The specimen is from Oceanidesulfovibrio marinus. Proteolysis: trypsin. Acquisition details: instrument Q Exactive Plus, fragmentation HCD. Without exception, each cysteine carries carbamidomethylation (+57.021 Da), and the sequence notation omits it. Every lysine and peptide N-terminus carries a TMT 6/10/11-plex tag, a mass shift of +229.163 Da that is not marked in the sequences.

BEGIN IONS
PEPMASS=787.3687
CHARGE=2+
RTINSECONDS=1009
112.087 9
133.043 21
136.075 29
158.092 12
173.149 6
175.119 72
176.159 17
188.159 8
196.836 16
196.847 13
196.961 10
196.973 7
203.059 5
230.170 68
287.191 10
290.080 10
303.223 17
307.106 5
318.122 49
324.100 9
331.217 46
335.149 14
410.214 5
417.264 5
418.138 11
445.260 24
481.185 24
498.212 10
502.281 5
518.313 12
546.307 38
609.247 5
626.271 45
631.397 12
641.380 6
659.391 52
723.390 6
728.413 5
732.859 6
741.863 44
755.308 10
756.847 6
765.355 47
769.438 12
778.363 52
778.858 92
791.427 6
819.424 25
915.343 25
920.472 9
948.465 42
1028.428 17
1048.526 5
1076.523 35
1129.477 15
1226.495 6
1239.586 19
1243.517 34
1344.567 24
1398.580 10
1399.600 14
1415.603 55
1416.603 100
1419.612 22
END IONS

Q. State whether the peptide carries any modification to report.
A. No modifications to list.

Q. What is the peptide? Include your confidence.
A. TNTICEQYCR
Confidence: very high, 99%

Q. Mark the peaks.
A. {"112.087": "imm. R-NH3", "133.043": "imm. C(cam)", "136.075": "imm. Y", "158.092": "y1-NH3", "175.119": "y1", "230.170": "cleaved tag", "290.080": "internal CE", "303.223": "a1", "318.122": "y2-NH3", "324.100": "internal YC", "331.217": "b1", "335.149": "y2", "417.264": "a2", "418.138": "internal CEQ", "445.260": "b2", "481.185": "y3-NH3", "498.212": "y3", "518.313": "a3", "546.307": "b3", "609.247": "y4-NH3", "626.271": "y4", "631.397": "a4", "641.380": "b4-H2O", "659.391": "b4", "755.308": "y5", "778.363": "p-H2O++", "778.858": "p-NH3++", "791.427": "a5", "819.424": "b5", "915.343": "y6", "920.472": "a6", "948.465": "b6", "1028.428": "y7", "1048.526": "a7", "1076.523": "b7", "1129.477": "y8", "1226.495": "y9-NH3", "1239.586": "b8", "1243.517": "y9"}

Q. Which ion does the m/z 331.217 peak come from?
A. The ion observed at m/z 331.217 is b1. It represents the first residue (T), charge 1+.

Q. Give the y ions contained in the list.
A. y1, y2, y3, y4, y5, y6, y7, y8 and y9.